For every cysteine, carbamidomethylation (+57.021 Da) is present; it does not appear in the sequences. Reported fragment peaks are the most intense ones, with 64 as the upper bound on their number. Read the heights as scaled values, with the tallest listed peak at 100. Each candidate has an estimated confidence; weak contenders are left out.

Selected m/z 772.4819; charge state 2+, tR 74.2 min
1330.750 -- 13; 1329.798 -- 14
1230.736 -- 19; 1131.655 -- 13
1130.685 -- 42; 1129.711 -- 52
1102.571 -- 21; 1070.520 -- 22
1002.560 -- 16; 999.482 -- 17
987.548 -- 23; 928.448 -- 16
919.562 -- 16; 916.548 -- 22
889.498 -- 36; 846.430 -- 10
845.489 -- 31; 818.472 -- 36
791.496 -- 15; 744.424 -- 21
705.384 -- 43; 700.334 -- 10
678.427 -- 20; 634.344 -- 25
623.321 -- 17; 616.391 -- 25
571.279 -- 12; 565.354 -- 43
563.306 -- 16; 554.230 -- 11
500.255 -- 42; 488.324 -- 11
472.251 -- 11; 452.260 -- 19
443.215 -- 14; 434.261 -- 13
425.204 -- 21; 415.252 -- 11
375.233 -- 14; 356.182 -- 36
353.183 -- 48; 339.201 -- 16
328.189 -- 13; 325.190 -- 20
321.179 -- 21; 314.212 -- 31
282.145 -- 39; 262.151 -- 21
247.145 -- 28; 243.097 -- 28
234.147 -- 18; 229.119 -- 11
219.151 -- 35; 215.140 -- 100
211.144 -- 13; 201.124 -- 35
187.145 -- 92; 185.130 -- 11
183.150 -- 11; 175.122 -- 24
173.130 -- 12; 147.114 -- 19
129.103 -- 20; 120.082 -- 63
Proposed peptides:
- TLVTPLQLLLFASK: 99%
PTMs: none; Precursor mass error: +6.9 ppm; Protein match: ATP-dependent RNA helicase A (DHX9, Q08211); Position in protein: 1060-1073; Taxon: Homo sapiens; Measured neutral mass: 1542.949 Da; Cleavage: one end was not made by the enzyme
Annotation: 120.082: immonium F, 129.103: y1-18, 147.114: y1, 187.145: a2, 215.140: b2, 234.147: y2, 314.212: b3, 415.252: b4, 565.354: y10^2, 678.427: y6, 791.496: y7, 919.562: y8, 1129.711: y10, 1230.736: y11, 1329.798: y12

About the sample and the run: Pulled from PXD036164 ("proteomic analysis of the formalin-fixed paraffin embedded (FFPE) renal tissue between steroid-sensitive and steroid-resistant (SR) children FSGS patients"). Derived from Homo sapiens. The sample: material: kidney biopsy, formalin-fixed paraffin-embedded; clinical group: focal segmental glomerulosclerosis (children). The peptides come from proteins digested with trypsin. The instrument was Q Exactive HF, and the fragmentation method was HCD.